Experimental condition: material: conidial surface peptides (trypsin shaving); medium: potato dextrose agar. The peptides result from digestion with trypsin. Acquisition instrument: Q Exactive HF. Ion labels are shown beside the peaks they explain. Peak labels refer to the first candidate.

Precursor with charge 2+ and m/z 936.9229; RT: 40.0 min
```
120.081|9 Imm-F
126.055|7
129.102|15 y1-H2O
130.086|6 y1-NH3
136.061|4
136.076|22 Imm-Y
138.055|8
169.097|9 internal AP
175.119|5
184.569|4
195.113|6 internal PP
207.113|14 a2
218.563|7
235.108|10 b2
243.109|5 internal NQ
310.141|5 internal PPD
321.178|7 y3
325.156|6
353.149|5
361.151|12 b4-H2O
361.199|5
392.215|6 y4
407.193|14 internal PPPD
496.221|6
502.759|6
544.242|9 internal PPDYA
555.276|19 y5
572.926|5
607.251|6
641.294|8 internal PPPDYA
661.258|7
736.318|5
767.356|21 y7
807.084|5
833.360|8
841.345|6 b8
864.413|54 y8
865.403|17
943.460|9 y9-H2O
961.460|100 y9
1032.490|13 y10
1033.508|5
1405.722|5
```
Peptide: SFSGYGNQAPPPDYASSK
Reliability: 90%
Formula: C83H117N21O29; Matched intensity: 75%; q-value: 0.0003; Measured neutral mass: 1871.831 Da; Stretches of unproven order: S1-F2, S3-Q8, P12-D13, S16-K18